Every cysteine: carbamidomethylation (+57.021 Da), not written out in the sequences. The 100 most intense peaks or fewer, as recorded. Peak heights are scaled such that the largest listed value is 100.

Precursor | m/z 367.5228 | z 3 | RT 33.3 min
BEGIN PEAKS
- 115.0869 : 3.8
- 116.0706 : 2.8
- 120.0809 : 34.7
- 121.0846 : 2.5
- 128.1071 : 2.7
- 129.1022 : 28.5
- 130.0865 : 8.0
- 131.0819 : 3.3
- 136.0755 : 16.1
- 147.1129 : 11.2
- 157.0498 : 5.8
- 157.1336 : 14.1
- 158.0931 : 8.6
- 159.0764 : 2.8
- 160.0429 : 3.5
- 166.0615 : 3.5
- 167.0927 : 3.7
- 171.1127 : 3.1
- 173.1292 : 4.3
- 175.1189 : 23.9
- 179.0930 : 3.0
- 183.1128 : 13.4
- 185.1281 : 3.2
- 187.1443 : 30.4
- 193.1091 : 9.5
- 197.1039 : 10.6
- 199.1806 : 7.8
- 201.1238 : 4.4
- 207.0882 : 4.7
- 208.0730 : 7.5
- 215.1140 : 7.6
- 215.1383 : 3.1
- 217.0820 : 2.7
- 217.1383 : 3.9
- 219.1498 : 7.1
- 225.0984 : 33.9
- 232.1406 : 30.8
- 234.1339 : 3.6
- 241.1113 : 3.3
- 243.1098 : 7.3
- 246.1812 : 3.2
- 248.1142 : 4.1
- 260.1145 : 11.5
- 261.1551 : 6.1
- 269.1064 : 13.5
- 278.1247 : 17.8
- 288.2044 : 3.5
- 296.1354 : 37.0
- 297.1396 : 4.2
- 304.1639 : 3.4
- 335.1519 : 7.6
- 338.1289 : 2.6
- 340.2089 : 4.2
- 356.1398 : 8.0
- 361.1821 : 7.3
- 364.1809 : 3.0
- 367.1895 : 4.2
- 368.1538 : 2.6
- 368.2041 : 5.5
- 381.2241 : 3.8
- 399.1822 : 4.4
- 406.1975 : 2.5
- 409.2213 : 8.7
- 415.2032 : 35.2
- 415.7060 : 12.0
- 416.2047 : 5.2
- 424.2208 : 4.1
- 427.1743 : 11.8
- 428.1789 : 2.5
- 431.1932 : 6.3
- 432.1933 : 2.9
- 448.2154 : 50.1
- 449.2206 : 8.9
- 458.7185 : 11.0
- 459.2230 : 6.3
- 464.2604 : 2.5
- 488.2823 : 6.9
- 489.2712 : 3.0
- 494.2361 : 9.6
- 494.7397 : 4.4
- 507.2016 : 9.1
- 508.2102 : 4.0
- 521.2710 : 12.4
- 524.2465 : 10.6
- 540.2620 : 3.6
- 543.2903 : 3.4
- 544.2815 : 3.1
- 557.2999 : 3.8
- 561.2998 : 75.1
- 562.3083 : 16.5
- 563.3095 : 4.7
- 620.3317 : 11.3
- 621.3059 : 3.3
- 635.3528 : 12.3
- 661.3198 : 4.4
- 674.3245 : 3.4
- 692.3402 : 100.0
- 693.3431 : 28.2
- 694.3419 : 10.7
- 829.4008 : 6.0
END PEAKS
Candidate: IASHMISEGR (confidence 99%)
Mods: none | Precursor mass error: +1.9 ppm | Matched intensity: 65% | Taxon: Bombyx mori | Observed mass: 1099.547 Da
Fragment matches:
692.3402	y6
561.2998	y5
448.2154	y4
296.1354	internal ASH
415.2032	y7++
225.0984	internal SH
232.1406	y2
693.3431	y6 iso1
175.1189	y1
278.1247	internal ASH-H2O
562.3083	y5 iso1
157.1336	a2
269.1064	internal HM
183.1128	internal IS-H2O
415.7060	y7++ iso1
427.1743	internal ASHM
458.7185	y8++
694.3419	y6 iso2
197.1039	internal SH-CO
494.2361	y9++
449.2206	y4 iso1
409.2213	b4
158.0931	y1-NH3
356.1398	internal SHM
215.1140	y2-NH3
361.1821	y3
431.1932	y4-NH3
459.2230	y8++ iso1
829.4008	y7
416.2047	y7++ iso2
207.0882	internal SH-H2O
563.3095	y5 iso2
494.7397	y9++ iso1
201.1238	internal IS
173.1292	internal IS-CO
297.1396	internal ASH iso1
381.2241	a4
540.2620	b5
674.3245	y6-H2O
543.2903	y5-H2O
241.1113	internal HM-CO
131.0819	internal AS-CO
185.1281	b2
432.1933	y4-NH3 iso1
159.0764	internal AS
217.0820	internal SE
338.1289	internal SHM-H2O
406.1975	y7-H2O++
428.1789	internal ASHM iso1

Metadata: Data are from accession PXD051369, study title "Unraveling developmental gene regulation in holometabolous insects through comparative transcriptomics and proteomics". Sample species: Bombyx mori. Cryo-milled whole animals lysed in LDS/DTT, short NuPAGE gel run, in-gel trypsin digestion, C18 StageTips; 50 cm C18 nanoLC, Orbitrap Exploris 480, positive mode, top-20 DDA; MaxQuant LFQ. Recorded for this sample: material: whole animal; time: egg, freshly laid (white); stage: egg. Protein digestion was performed with trypsin. Recorded with HCD fragmentation (instrument: Orbitrap Exploris 480).